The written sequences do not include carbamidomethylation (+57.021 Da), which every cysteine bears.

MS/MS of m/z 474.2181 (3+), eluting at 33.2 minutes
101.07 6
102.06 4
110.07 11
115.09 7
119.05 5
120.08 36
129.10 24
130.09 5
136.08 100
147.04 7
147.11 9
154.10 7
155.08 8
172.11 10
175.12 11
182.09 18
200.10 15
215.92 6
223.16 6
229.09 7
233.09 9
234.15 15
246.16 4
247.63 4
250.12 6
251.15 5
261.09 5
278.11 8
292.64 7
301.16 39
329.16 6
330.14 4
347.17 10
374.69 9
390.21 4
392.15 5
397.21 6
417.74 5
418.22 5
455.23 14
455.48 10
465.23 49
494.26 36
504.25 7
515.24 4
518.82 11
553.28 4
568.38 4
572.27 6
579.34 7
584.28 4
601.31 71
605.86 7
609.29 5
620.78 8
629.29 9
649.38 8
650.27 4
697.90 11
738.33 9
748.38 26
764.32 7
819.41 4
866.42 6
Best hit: YNNYKEDPYSK
Confidence: secure
Also possible: none in contention
Modifications: none | Chemical formula: C64H89N15O22 | Explained intensity: 35% | Protein: Phospholipase B-like 1 (Plbd1, Q8VCI0) | Species: Mus musculus | Measured neutral mass: 1419.632 Da
Assigned peaks: 102.06 (imm(E)); 129.10 (y1-H2O); 130.09 (y1-NH3); 136.08 (imm(Y)); 147.11 (y1); 234.15 (y2); 247.63 (y4++); 250.12 (a2); 261.09 (b2-NH3); 278.11 (b2); 392.15 (b3); 397.21 (y3); 494.26 (y4); 515.24 (y8++); 572.27 (y9++); 609.29 (y5); 620.78 (y10-NH3++); 629.29 (y10++); 738.33 (y6); 866.42 (y7)
Probable co-eluting peptide: QAFPNTNR, 2+, precursor 474.24. Ions: 175.12 (y1); 200.10 (b2); 347.17 (b3); 390.21 (y3); 504.25 (y4); 601.31 (y5); 748.38 (y6); 819.41 (y7)

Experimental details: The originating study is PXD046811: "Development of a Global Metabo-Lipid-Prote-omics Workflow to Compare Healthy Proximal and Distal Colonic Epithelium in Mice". Species sampled: Mus musculus. Experimental condition: genotype: wild type; health: healthy. Digested with trypsin. Fragmentation was carried out by HCD, with Q Exactive HF-X as the instrument.